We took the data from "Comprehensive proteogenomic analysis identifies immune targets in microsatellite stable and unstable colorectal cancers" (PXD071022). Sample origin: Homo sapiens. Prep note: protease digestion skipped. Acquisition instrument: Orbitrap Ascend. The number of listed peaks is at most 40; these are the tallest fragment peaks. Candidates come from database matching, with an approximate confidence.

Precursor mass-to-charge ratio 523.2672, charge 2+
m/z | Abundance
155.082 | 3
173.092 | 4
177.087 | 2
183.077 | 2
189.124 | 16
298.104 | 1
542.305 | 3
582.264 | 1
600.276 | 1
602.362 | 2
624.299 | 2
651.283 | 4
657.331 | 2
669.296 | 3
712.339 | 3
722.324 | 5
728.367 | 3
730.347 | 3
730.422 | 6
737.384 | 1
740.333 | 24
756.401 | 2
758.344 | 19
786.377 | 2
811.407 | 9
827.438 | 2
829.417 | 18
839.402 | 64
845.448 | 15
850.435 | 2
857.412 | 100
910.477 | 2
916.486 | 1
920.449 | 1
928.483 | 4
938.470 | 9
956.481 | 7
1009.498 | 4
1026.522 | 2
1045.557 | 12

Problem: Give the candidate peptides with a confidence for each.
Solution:
* EADGARSAVVA - firm, 99%

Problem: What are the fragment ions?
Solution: 173.092 a_2, 183.077 b_2-H2O, 189.124 y_2, 298.104 b_3-H2O, 582.264 b_6-H2O, 600.276 b_6, 602.362 y_6, 669.296 b_7-H2O, 730.347 a_8, 730.422 y_8, 740.333 b_8-H2O, 758.344 b_8, 827.438 y_9-H2O, 829.417 a_9, 839.402 b_9-H2O, 845.448 y_9, 857.412 b_9, 916.486 y_10, 928.483 a_10, 938.470 b_10-H2O, 956.481 b_10

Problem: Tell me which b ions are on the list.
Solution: b6, b8, b9 and b10.

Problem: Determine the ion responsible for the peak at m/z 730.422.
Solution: Ion: y_8. m/z: 730.422. Corresponds to the last 8 residues (GARSAVVA), charge 1+.